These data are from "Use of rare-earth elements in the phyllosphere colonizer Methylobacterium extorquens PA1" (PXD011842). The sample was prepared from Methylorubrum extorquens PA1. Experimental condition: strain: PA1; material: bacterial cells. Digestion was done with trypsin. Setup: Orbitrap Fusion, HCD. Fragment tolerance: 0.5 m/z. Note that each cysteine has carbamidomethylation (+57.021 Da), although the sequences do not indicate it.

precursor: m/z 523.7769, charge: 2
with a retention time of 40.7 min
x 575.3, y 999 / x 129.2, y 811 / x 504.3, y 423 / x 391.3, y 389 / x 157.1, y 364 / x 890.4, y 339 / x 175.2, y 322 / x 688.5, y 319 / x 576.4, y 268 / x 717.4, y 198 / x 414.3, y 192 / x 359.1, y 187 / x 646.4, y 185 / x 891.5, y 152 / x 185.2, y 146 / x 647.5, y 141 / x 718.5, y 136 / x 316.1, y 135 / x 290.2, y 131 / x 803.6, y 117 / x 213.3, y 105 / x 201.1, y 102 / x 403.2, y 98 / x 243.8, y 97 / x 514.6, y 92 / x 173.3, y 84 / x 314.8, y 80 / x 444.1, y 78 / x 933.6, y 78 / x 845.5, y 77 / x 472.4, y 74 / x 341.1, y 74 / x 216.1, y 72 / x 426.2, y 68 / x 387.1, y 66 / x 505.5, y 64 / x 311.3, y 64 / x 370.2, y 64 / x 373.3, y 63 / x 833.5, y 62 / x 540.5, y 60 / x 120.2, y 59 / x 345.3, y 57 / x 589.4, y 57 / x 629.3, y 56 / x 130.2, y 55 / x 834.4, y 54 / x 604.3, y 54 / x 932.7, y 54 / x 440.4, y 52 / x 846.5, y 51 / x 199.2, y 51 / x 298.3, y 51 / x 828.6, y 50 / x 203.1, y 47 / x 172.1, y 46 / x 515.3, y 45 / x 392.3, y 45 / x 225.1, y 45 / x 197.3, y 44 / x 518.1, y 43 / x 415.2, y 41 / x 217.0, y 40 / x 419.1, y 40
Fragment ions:
a2 129.2
b2 157.1
y1 175.2
a3 216.1
y2 290.2
b4-H2O 341.1
b4 359.1
y3-H2O 373.3
y3 391.3
y3 13C 392.3
b5 472.4
y4 504.3
prec-H2O 2+ 514.6
y5 575.3
y5 13C 576.4
y6 688.5
y7 803.6
y8 890.4
y8 13C 891.5
Proposed sequence: GVSDIAITDR (confidence 0.99)
Theoretical neutral mass: 1045.5404 Da | Precursor error: -1.1 ppm | Bond coverage: 8 of 9 | Observed mass: 1045.539 Da